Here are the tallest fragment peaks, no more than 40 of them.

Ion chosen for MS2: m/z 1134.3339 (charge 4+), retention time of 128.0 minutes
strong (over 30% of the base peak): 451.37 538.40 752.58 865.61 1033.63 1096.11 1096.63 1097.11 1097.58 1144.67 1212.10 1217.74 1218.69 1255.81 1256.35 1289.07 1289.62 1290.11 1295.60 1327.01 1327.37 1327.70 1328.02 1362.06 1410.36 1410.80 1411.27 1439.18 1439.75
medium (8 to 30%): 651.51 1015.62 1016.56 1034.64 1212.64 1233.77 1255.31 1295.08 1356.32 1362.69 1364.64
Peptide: [+304.2054]-VDNALQ[+0.9840]SGNSQESVTEQDSK[+304.2054]DSTYSLSSTLTLSK[+304.2054] isolated at M+1 (25%) or [+304.2054]-VDNALQSGNSQ[+0.9840]ESVTEQDSK[+304.2054]DSTYSLSSTLTLSK[+304.2054] isolated at M+1 (10%)
Precursor neutral mass: 4533.306 Da (M+1 peak)
What each peak is under the best match: [(538.40, "y2"), (752.58, "y4"), (1033.63, "b7"), (451.37, "y1"), (865.61, "y5"), (1015.62, "b7-H2O"), (651.51, "y3"), (1364.64, "b20++"), (1212.64, "y17-NH3++ or y17-H2O++"), (1034.64, "b7 isotope"), (1233.77, "y29-H2O+++")]

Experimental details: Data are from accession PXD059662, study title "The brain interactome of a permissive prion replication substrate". The sample was taken from Mus musculus. Conditions of this sample: material: brain; treatment: in vivo formaldehyde crosslinking (transcardiac perfusion); extract: anti-PrP immunoprecipitation eluate (HuM-D18 Fab), tryptic peptides. Cleavage enzyme: trypsin. MS/MS on Orbitrap Fusion, fragmentation by CID. Expect fragment mass errors of up to 0.5 m/z.